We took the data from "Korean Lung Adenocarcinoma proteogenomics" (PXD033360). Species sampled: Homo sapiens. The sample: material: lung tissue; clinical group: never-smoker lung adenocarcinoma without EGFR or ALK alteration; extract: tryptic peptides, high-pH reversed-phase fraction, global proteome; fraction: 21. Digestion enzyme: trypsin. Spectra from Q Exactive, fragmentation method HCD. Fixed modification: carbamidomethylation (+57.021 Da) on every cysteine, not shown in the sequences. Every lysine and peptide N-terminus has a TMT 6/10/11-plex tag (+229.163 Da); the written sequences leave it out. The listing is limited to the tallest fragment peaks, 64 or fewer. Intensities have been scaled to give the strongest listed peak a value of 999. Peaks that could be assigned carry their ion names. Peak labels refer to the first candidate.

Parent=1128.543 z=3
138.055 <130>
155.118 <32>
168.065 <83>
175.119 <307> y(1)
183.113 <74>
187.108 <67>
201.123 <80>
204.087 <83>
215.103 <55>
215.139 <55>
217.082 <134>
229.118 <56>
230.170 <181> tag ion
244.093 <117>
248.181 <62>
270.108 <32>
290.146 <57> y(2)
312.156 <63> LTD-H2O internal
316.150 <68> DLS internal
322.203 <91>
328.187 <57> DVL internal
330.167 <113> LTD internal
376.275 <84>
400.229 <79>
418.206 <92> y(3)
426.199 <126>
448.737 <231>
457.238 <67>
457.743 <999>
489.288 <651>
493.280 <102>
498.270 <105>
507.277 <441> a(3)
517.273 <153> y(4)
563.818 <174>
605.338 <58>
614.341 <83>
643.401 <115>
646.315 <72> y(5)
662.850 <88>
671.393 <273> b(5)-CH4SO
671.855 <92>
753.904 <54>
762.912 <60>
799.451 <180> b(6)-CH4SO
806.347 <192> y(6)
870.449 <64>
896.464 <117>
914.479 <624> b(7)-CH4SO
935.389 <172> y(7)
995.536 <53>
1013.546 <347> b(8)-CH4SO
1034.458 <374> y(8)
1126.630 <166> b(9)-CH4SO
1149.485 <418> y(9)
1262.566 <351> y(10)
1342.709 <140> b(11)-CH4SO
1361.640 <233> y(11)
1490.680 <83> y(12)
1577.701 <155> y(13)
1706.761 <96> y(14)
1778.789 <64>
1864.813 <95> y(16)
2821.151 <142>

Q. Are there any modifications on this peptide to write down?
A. Yes, as follows: oxidation on M3.

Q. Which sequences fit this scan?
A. GTM[+15.9949]SLQDVLTDLSAESEVLDVECEVQDR
Confidence in the match: 99%